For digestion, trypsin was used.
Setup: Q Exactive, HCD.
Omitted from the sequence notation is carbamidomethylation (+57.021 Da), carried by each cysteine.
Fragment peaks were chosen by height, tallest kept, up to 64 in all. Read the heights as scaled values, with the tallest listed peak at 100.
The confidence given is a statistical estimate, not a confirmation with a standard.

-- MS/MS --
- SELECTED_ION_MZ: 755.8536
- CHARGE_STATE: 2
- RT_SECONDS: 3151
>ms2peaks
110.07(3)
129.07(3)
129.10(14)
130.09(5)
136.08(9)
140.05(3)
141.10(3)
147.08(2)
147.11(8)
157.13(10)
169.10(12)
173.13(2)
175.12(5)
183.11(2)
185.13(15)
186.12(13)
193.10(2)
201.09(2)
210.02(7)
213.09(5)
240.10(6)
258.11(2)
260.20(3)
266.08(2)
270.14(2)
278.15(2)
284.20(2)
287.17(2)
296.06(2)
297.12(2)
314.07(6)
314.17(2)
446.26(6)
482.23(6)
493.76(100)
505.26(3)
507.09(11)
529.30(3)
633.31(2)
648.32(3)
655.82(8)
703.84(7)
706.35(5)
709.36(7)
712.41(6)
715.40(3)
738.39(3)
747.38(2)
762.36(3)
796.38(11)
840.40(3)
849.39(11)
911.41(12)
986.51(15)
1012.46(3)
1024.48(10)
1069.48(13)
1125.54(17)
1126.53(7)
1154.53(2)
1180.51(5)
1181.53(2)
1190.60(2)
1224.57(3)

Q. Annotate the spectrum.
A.
| m/z | ion |
|---|---|
| 129.10 | y1-18 |
| 130.09 | y1-17 |
| 136.08 | immonium Y |
| 147.11 | y1 |
| 157.13 | a2 |
| 185.13 | b2 |
| 260.20 | y2 |
| 314.17 | b3 |
| 446.26 | y4 |
| 648.32 | y6 |
| 762.36 | y7 |
| 849.39 | y8 |
| 1012.46 | y9 |
| 1069.48 | y10 |
| 1180.51 | y11-17 |

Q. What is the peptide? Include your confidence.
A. LAEQGYSNSDGELK
Estimated confidence: 99%

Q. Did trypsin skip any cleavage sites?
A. None present.

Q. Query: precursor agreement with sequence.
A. Using the theoretical m/z of 755.8546, one obtains an error of -1.4 ppm.